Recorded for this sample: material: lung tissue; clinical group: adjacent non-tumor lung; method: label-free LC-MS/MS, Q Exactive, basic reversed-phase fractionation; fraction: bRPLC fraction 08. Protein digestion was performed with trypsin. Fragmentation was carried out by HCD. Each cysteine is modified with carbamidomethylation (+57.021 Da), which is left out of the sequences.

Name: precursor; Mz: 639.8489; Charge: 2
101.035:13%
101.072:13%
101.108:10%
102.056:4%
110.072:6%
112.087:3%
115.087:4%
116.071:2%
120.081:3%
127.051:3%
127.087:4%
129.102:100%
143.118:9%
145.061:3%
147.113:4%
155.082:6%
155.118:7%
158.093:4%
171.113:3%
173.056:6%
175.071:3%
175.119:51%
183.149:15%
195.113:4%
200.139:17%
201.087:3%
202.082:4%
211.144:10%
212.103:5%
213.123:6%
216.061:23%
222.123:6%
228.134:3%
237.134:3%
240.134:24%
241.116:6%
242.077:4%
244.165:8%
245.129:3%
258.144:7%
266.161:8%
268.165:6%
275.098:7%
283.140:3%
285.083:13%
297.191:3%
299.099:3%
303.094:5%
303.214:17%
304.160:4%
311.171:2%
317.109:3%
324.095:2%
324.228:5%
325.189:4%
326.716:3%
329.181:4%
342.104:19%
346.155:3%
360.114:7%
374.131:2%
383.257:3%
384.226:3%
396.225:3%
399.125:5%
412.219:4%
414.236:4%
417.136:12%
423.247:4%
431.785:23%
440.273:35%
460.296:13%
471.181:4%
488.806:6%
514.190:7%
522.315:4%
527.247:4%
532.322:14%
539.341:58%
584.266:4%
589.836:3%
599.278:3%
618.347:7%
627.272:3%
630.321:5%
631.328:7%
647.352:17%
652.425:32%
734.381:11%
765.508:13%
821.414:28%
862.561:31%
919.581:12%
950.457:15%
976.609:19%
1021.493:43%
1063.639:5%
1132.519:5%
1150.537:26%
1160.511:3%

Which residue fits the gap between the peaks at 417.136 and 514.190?
Spacing 97.054 -> proline (P), residue mass 97.053.

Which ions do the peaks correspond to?
175.119: y1 +R, 303.214: y2 +K, 440.273: y3 +H, 539.341: y4 +V, 652.425: y5 +I, 765.508: y6 +L, 383.257: y6^2+, 862.561: y7 +P, 431.785: y7^2+, 919.581: y8 +G, 460.296: y8^2+, 976.609: y9 +G, 488.806: y9^2+, 1063.639: y10 +S, 532.322: y10^2+, 589.836: y11^2+ +D, 101.035: b1 +[Carbamyl]-G, 216.061: b2 +D, 303.094: b3 +S, 360.114: b4 +G, 417.136: b5 +G, 514.190: b6 +P, 627.272: b7 +L, 158.093: y1-NH3, 423.247: y3-NH3, 522.315: y4-NH3, 285.083: b3-H2O, 342.104: b4-H2O, 399.125: b5-H2O, 821.414: b9-H2O, 275.098: a3, 599.278: a7, 127.051: internal SG-H2O, 127.087: internal GP-CO, 145.061: internal SG, 155.082: internal GP, 183.149: internal PL-CO, 202.082: internal SGG, 211.144: internal PL, 212.103: internal GGP, 237.134: internal VH, 266.161: internal HK, 268.165: internal GPL, 317.109: internal DSGG, 324.228: internal PLI, 325.189: internal GGPL, 101.108: Imm-K, 110.072: Imm-H, 112.087: Imm-R-NH3

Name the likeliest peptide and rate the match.
[Carbamyl]-GDSGGPLIVHKR, probability 0.99

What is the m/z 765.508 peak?
m/z 765.508 is y6: the last 6 residues (LIVHKR), charge 1+.

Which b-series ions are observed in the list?
b1, b2, b3, b4, b5, b6 and b7.

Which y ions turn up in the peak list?
y1, y2, y3, y4, y5, y6, y7, y8, y9, y10 and y11.